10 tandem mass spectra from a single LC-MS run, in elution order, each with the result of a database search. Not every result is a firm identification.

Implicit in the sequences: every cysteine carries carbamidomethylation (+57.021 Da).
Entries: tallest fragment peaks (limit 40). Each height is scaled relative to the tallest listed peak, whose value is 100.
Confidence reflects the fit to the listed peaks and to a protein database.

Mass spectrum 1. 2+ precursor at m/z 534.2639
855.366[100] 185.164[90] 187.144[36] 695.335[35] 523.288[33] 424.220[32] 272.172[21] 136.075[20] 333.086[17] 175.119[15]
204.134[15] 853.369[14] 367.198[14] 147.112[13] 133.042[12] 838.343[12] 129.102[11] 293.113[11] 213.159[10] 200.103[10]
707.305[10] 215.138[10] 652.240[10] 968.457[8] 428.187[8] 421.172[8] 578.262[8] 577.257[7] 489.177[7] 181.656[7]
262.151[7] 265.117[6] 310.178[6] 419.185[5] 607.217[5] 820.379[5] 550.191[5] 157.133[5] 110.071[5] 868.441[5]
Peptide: VICGDVGYGK (confidence 0.99)
Modified residues: only the fixed ones | Bond coverage: 8 of 9 | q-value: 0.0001
Ion assignments: 129.10: y1-H2O | 133.04: imm(C(cam)) | 136.08: imm(Y) | 147.11: y1 | 185.16: a2 | 204.13: y2 | 213.16: b2 | 262.15: y5++ | 333.09: CGD internal | 367.20: y3 | 419.19: y8-H2O++ | 424.22: y4 | 428.19: y8++ | 523.29: y5 | 695.34: y7 | 838.34: y8-NH3 | 855.37: y8 | 968.46: y9

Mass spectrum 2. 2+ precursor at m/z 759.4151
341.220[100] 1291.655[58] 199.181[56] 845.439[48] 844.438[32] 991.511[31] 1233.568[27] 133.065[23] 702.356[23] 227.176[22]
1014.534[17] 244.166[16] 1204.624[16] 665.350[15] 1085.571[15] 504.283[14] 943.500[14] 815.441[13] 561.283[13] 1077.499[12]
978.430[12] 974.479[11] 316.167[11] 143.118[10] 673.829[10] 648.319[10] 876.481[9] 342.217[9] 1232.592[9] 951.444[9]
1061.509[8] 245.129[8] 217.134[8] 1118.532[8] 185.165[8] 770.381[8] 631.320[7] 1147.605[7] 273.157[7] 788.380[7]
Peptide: ILSGGVDSTALYPPK (confidence 0.99)
Modified residues: none | Bond coverage: 8 of 14 | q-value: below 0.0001
Ion assignments: 199.18: a2 | 227.18: b2 | 244.17: y2 | 341.22: y3 | 504.28: y4 | 876.48: y8 | 974.48: y9-NH3 | 991.51: y9 | 1147.61: y11 | 1204.62: y12 | 1291.66: y13
Probably mixed in: STPFAAQLAAENAAR [z=2] - 631.32: y6 | 702.36: y7 | 815.44: y8 | 943.50: y9 | 1014.53: y10 | 1085.57: y11

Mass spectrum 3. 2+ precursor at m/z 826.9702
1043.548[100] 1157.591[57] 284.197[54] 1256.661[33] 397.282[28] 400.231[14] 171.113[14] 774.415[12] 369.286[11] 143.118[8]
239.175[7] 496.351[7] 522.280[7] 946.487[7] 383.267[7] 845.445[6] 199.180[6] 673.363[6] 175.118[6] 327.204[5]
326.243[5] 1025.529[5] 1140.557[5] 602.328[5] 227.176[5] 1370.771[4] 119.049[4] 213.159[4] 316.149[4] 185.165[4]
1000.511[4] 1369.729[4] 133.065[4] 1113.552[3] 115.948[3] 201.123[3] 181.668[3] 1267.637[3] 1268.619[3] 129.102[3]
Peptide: AVLIVNPTATATTPAGR (confidence 0.99)
Modified residues: none | Bond coverage: 12 of 16 | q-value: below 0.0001
Ion assignments: 143.12: a2 | 171.11: b2 | 175.12: y1 | 185.17: VL-CO internal | 199.18: LI-CO internal | 213.16: VL internal | 227.18: LI internal | 284.20: b3 | 326.24: VLI internal | 327.20: IVN internal | 369.29: a4 | 397.28: b4 | 400.23: y4 | 496.35: b5 | 522.28: y11++ | 602.33: y6 | 673.36: y7 | 774.42: y8 | 845.45: y9 | 946.49: y10 | 1025.53: y11-H2O | 1043.55: y11 | 1140.56: y12-NH3 | 1157.59: y12 | 1256.66: y13 | 1369.73: y14

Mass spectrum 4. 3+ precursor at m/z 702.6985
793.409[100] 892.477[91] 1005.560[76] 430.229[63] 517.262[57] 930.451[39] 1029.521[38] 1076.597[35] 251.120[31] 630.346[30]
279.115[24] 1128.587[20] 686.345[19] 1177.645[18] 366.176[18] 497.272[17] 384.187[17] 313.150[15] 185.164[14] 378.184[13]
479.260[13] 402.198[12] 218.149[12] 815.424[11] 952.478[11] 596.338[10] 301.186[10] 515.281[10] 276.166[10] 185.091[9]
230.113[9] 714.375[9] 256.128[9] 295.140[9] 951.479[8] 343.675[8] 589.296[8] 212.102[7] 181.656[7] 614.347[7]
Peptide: LVTEHQVLSAVENPPTDTR (confidence 0.60)
Ion assignments: 185.16: a2 | 276.17: y2 | 343.68: y6++ | 589.30: y5 | 686.35: y6 | 1177.65: b11

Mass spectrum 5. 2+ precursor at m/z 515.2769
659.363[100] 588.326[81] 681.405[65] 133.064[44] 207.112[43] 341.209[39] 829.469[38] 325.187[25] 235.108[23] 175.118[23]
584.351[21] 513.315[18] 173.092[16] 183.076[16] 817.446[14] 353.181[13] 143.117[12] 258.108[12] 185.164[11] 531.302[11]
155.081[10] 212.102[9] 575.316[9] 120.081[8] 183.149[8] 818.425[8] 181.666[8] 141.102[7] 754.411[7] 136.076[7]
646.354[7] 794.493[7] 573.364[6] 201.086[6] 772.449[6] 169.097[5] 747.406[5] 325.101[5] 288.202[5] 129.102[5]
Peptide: EAGLAGGWLR (confidence 0.99)
Modified residues: none | Bond coverage: 7 of 9 | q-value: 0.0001
Ion assignments: 173.09: a2 | 175.12: y1 | 183.08: b2-H2O | 201.09: b2 | 258.11: b3 | 288.20: y2 | 353.18: b4-H2O | 531.30: y4 | 588.33: y5 | 659.36: y6 | 772.45: y7 | 829.47: y8

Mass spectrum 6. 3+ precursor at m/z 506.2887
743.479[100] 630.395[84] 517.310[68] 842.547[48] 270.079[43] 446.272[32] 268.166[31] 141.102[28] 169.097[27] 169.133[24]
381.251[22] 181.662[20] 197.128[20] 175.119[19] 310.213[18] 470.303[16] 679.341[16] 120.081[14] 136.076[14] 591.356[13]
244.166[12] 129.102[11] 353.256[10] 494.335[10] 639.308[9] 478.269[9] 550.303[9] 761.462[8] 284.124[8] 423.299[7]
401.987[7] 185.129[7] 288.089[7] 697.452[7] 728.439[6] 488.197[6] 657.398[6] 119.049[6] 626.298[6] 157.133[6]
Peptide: KRDDLQAVIAM[Oxidation]LK (confidence 0.90)
Modified residues: oxidation on M11 | Bond coverage: 3 of 12 | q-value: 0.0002
Ion assignments: 129.10: y1-H2O | 478.27: y4 | 550.30: y10-H2O++ | 591.36: y5 | 761.46: y7
Probably mixed in: APVLLAGLTR [z=2] - 169.10: b2 | 175.12: y1 | 268.17: b3 | 381.25: b4 | 446.27: y4 | 494.34: b5 | 517.31: y5 | 630.40: y6 | 743.48: y7 | 842.55: y8

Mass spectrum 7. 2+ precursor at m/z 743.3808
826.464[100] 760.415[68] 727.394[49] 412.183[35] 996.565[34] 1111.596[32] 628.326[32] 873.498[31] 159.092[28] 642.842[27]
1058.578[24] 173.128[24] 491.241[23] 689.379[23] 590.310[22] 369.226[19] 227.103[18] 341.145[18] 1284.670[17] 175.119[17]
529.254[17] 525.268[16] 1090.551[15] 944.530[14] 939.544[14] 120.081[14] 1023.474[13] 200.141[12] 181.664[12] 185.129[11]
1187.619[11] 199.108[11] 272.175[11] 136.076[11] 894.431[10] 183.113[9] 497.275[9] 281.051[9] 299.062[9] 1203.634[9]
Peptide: TSWDGIVVVCPPR (confidence 0.99)
Modified residues: only the fixed ones | Bond coverage: 10 of 12 | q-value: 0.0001
Ion assignments: 159.09: imm(W) | 175.12: y1 | 272.18: y2 | 369.23: y3 | 529.25: y4 | 628.33: y5 | 727.39: y6 | 826.46: y7 | 939.54: y8 | 996.57: y9 | 1111.60: y10
Probably mixed in: SIPENAIAVVGMAGR [z=2] - 491.24: y5 | 590.31: y6 | 689.38: y7 | 760.42: y8 | 873.50: y9 | 1058.58: y11 | 1187.62: y12 | 1284.67: y13

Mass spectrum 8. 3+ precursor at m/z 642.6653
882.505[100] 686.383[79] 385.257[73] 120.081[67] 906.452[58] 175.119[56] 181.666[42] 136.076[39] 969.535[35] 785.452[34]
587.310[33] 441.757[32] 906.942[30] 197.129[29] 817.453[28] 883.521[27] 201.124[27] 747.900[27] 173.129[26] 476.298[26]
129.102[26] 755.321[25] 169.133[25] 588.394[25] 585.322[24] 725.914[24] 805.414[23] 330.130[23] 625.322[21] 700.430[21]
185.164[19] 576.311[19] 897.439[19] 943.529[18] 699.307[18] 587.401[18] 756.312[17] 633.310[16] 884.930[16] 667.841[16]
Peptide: ENSIDDVLASPVVSDPLR (confidence 0.90)
Modified residues: none | Bond coverage: 7 of 17 | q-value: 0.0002
Ion assignments: 175.12: y1 | 330.13: DDV internal | 385.26: y3 | 441.76: y8++ | 587.31: y5 | 686.38: y6 | 755.32: b7-H2O | 756.31: b7-NH3 | 785.45: y7 | 882.51: y8 | 969.54: y9

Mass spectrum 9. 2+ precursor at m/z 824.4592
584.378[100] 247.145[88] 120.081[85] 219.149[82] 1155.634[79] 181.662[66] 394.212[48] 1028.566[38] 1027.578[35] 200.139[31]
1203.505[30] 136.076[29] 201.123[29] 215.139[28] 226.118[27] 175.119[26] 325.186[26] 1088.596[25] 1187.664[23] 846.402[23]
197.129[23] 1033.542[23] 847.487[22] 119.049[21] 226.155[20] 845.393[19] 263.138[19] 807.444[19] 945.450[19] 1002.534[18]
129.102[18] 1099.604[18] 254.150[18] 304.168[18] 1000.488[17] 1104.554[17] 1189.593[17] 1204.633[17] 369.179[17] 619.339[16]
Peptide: FVFVGAGGDTLPVLQK (confidence 0.90)
Modified residues: none | Bond coverage: 5 of 15 | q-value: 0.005
Ion assignments: 120.08: imm(F) | 129.10: y1-H2O | 197.13: PV internal | 215.14: TL internal | 219.15: a2 | 247.15: b2 | 304.17: FVG internal | 394.21: b3 | 584.38: y5 | 619.34: y13-NH3++ | 1027.58: y10 | 1155.63: y12

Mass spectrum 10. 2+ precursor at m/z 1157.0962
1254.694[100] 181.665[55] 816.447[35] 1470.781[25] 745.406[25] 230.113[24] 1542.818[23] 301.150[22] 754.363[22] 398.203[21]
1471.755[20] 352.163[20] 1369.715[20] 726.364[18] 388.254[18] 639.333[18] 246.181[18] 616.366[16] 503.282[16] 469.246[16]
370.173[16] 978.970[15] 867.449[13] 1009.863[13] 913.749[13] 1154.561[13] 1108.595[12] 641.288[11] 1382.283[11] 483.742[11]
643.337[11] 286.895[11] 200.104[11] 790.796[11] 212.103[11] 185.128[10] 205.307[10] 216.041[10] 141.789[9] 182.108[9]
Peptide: TAGASVGDLATDPDLIAEIDAAVK (confidence 0.90)
Modified residues: none | Bond coverage: 11 of 23 | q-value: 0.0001
Ion assignments: 185.13: LA internal | 200.10: AGA internal | 212.10: b3-H2O | 230.11: b3 | 246.18: y2 | 301.15: b4 | 370.17: b5-H2O | 388.25: y4 | 469.25: b6-H2O | 503.28: y5 | 616.37: y6 | 639.33: PDLIAE internal | 641.29: b8-H2O | 745.41: y7 | 816.45: y8 | 1254.69: y12 | 1369.72: y13 | 1470.78: y14

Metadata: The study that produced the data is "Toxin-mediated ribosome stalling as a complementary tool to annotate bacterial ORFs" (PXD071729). The origin of the sample is Mycobacterium tuberculosis H37Rv. Digestion enzyme: trypsin. The peptides were measured on Orbitrap Eclipse.